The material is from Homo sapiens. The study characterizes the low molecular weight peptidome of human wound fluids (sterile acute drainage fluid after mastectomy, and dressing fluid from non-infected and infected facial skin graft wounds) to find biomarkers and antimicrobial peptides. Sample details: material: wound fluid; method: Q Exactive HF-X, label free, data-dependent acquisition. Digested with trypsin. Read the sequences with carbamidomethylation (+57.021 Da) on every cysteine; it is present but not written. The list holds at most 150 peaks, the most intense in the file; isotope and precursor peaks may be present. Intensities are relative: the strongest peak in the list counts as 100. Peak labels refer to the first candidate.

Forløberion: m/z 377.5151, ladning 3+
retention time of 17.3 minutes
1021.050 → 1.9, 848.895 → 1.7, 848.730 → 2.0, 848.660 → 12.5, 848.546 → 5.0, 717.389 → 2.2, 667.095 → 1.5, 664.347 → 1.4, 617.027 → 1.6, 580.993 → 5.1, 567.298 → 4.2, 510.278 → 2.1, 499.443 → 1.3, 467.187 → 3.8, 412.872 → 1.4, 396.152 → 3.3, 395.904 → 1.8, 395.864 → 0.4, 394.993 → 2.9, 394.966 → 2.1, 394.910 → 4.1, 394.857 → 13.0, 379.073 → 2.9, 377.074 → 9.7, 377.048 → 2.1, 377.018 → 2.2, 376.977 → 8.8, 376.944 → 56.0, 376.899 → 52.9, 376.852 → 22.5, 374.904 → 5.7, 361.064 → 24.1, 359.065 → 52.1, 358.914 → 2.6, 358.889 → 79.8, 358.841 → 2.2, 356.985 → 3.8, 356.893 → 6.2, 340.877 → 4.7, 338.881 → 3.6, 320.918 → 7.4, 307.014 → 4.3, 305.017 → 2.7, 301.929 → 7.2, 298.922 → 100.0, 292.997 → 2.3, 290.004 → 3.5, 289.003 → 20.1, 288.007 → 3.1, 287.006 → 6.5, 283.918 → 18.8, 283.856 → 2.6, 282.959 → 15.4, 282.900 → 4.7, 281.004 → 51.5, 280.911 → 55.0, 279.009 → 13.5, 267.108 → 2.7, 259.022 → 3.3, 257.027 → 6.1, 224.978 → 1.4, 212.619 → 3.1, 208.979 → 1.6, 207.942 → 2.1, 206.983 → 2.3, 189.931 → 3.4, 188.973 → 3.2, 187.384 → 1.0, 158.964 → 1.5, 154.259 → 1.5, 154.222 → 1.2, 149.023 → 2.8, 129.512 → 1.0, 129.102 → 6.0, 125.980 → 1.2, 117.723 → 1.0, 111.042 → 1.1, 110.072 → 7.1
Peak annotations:
110.072,imm(H)
567.298,y5
467.187,b4
396.152,b3
267.108,b2
510.278,y4
664.347,y6
Peptide candidates:
1. HEEAPGHRPT (tentative)